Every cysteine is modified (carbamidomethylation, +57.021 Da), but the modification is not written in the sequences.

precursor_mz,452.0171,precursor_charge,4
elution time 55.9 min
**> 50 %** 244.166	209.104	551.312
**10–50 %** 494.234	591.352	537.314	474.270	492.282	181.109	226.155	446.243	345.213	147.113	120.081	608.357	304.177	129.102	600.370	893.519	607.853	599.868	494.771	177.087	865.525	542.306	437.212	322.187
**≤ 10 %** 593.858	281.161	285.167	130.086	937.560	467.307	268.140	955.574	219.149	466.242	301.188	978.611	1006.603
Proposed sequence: HALDGIQRPLIVFTPK
Estimated probability: 0.99
Competing matches: none close
Mods: none
Explained intensity: 82%
Bond coverage: 13 of 15
Protein match: Multifunctional 2-oxoglutarate metabolism enzyme (kgd, P9WIS5)
Location: 1059-1074
Protein's organism: Mycobacterium tuberculosis
Neutral mass: 1804.039 Da
What each peak is:
120.081: Imm-F
129.102: y1-H2O
130.086: y1-NH3
147.113: y1
181.109: a2
209.104: b2
226.155: y2-H2O
244.166: y2
285.167: internal-QR
304.177: b3-H2O
322.187: b3
345.213: y3
437.212: b4
446.243: b8(2+)
466.242: a5
474.270: y4-H2O
492.282: y4
494.234: b5
494.771: b9(2+)
542.306: b10-H2O(2+)
551.312: b10(2+)
591.352: y5
599.868: y10(2+)
600.370: y10(2+) M+1
607.853: b11(2+)
608.357: b11(2+) M+1

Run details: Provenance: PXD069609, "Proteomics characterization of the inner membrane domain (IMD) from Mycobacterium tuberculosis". Sample organism: Mycobacterium tuberculosis TBR27. Conditions of this sample: material: inner membrane domain fraction; medium: Middlebrook 7H9 with OADC. The protease here was trypsin. Analysis was carried out on Q Exactive.